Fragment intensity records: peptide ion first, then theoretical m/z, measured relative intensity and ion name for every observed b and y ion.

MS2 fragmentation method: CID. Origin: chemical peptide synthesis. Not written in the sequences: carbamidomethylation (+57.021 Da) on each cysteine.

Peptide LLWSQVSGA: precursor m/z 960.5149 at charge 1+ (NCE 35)
* 413.255 (5) = b3+
* 461.235 (4) = y5+
* 500.287 (4) = b4+
* 548.267 (9) = y6+
* 628.345 (26) = b5+
* 727.414 (100) = b6+
* 734.347 (20) = y7+
* 814.446 (40) = b7+
* 847.431 (1) = y8+
* 871.467 (50) = b8+

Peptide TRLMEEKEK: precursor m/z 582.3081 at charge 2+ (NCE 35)
* 258.156 (31) = b2+
* 276.155 (28) = y2+
* 331.671 (1) = y5++
* 371.240 (32) = b3+
* 397.192 (3) = y6++
* 404.250 (4) = y3+
* 444.734 (7) = b7++
* 453.734 (17) = y7++
* 502.281 (4) = b4+
* 509.255 (89) = b8++
* 533.293 (19) = y4+
* 631.323 (20) = b5+
* 662.336 (1) = y5+
* 760.366 (4) = b6+
* 888.461 (100) = b7+
* 906.460 (1) = y7+
* 1017.503 (7) = b8+

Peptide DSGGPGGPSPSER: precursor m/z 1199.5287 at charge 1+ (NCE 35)
* 471.183 (1) = b6+
* 488.246 (1) = y4+
* 672.331 (2) = y6+
* 712.290 (2) = b9+
* 729.353 (2) = y7+
* 883.427 (3) = y9+
* 940.448 (3) = y10+
* 997.470 (5) = y11+
* 1025.417 (1) = b12+
* 1084.502 (100) = y12+

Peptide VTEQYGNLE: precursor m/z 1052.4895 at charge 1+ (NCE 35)
* 458.225 (2) = b4+
* 595.272 (22) = y5+
* 621.288 (14) = b5+
* 678.309 (7) = b6+
* 723.331 (13) = y6+
* 792.352 (21) = b7+
* 852.373 (14) = y7+
* 905.436 (100) = b8+
* 953.421 (1) = y8+

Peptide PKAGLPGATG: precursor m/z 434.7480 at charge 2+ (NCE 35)
* 177.087 (27) = y2+
* 226.155 (30) = b2+
* 346.708 (23) = b8++
* 354.214 (10) = b4+
* 386.222 (27) = y9++
* 397.232 (60) = b9++
* 402.198 (100) = y5+
* 467.298 (87) = b5+
* 515.282 (13) = y6+
* 564.350 (7) = b6+
* 621.372 (7) = b7+
* 643.341 (17) = y8+
* 692.409 (47) = b8+
* 771.436 (10) = y9+

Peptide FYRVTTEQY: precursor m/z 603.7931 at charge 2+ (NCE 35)
* 182.081 (7) = y1+
* 283.658 (7) = b4++
* 310.140 (16) = y2+
* 311.139 (5) = b2+
* 384.706 (1) = b6++
* 439.182 (4) = y3+
* 449.227 (10) = b7++
* 467.240 (28) = b3+
* 513.256 (100) = b8++
* 540.230 (13) = y4+
* 566.309 (13) = b4+
* 641.278 (6) = y5+
* 667.356 (33) = b5+
* 740.346 (17) = y6+
* 768.404 (21) = b6+
* 896.447 (10) = y7+
* 897.446 (49) = b7+
* 1025.505 (32) = b8+

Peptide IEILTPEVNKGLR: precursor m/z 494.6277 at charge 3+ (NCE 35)
* 243.134 (16) = b2+
* 356.218 (3) = b3+
* 408.240 (1) = y7++
* 456.767 (5) = y8++
* 469.302 (2) = b4+
* 507.291 (12) = y9++
* 563.833 (24) = y10++
* 620.375 (100) = y11++
* 684.896 (11) = y12++
* 686.431 (2) = y6+

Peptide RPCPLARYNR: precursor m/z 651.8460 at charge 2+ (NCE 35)
* 564.790 (16) = b9++
* 573.795 (100) = y9++
* 608.326 (4) = y4+
* 624.329 (4) = b5+
* 1128.573 (4) = b9+
* 1146.584 (2) = y9+

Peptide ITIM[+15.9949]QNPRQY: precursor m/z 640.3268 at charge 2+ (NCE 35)
* 215.139 (5) = b2+
* 310.140 (19) = y2+
* 328.223 (3) = b3+
* 339.172 (3) = y5++
* 466.241 (16) = y3+
* 475.258 (13) = b4+
* 476.719 (17) = y7++
* 485.761 (6) = b8++
* 533.261 (82) = y8++
* 549.790 (36) = b9++
* 563.294 (100) = y4+
* 583.785 (23) = y9++
* 603.317 (23) = b5+
* 677.337 (43) = y5+
* 717.360 (36) = b6+
* 805.395 (36) = y6+
* 814.413 (5) = b7+
* 952.431 (35) = y7+
* 970.514 (26) = b8+
* 1065.515 (12) = y8+
* 1166.562 (4) = y9+

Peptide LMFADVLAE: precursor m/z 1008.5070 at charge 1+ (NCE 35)
* 431.250 (1) = y4+
* 463.237 (2) = b4+
* 546.277 (7) = y5+
* 578.264 (9) = b5+
* 617.314 (5) = y6+
* 677.333 (41) = b6+
* 764.383 (6) = y7+
* 790.417 (83) = b7+
* 861.454 (100) = b8+

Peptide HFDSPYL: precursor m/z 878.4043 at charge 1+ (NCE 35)
* 285.135 (40) = b2+
* 295.165 (6) = y2+
* 392.218 (31) = y3+
* 400.162 (25) = b3+
* 479.250 (22) = y4+
* 487.194 (100) = b4+
* 584.246 (15) = b5+
* 594.277 (6) = y5+
* 741.345 (12) = y6+
* 747.310 (84) = b6+

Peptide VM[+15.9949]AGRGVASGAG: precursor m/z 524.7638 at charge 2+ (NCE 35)
* 204.098 (4) = y3+
* 247.111 (7) = b2+
* 291.130 (12) = y4+
* 318.148 (4) = b3+
* 344.184 (2) = b7++
* 362.167 (15) = y5+
* 379.703 (2) = b8++
* 401.712 (3) = y10++
* 423.219 (17) = b9++
* 451.729 (36) = b10++
* 475.230 (18) = y11++
* 487.248 (100) = b11++
* 518.257 (5) = y7+
* 531.271 (3) = b5+
* 588.292 (2) = b6+
* 687.361 (37) = b7+
* 731.379 (11) = y9+
* 758.398 (39) = b8+
* 802.417 (51) = y10+
* 845.430 (18) = b9+
* 902.451 (7) = b10+
* 949.452 (2) = y11+

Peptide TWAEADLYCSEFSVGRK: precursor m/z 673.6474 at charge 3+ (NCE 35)
* 288.134 (7) = b2+
* 559.251 (1) = b5+
* 616.790 (2) = y10++
* 730.846 (4) = y12++
* 766.364 (9) = y13++
* 830.885 (13) = y14++
* 866.404 (100) = y15++
* 909.479 (2) = y8+
* 936.915 (2) = b16++
* 959.444 (1) = y16++